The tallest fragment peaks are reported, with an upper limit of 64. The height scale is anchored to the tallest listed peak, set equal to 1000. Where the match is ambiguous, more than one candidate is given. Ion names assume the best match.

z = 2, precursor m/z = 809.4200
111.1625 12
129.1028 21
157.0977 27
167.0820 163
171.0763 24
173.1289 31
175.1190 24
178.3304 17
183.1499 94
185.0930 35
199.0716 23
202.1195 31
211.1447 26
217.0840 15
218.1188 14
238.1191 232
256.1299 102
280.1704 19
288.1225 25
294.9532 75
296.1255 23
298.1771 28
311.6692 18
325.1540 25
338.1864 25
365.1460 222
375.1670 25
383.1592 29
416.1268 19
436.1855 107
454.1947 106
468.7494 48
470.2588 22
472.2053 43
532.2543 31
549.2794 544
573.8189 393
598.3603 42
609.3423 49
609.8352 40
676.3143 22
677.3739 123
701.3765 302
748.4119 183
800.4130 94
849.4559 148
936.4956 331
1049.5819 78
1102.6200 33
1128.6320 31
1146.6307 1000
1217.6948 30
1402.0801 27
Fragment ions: {"1146.6307": "y10", "549.2794": "y4", "573.8189": "y10 2+", "936.4956": "y8", "701.3765": "y13 2+", "238.1191": "internal PSA-H2O", "748.4119": "y6", "167.0820": "internal SP-H2O", "849.4559": "y7", "677.3739": "y5", "454.1947": "b5-H2O", "256.1299": "internal PSA", "800.4130": "precursor-H2O 2+", "183.1499": "internal PI-CO", "1049.5819": "y9", "609.3423": "y11 2+", "468.7494": "y8 2+", "472.2053": "b5", "598.3603": "internal PISTAK", "185.0930": "internal SP", "532.2543": "y4-NH3", "1128.6320": "y10-H2O", "383.1592": "b4-H2O", "298.1771": "internal PIS", "157.0977": "internal SP-CO", "211.1447": "internal PI", "338.1864": "y2", "375.1670": "internal PNY", "175.1190": "y1", "199.0716": "b2-H2O", "296.1255": "b3-H2O", "470.2588": "internal PISTA", "217.0840": "b2"}
Peptide candidates:
1. ESPSAPISTAKPNYR, almost certain
Mods: none
Formula: C70H112N20O24
Calculated monoisotopic mass: 1616.8158 Da
Precursor mass error: +5.9 ppm
Share of listed intensity explained: 85%
Bonds covered: 11 of 14
From protein: Pro-interleukin-16 (IL16, Q14005)
Residues: 337-351
Protein's organism: Homo sapiens
Order not shown by the fragments: E1-S2, P3-S4, P12-N13

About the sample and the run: The sample was taken from Homo sapiens. Fragmentation used: HCD.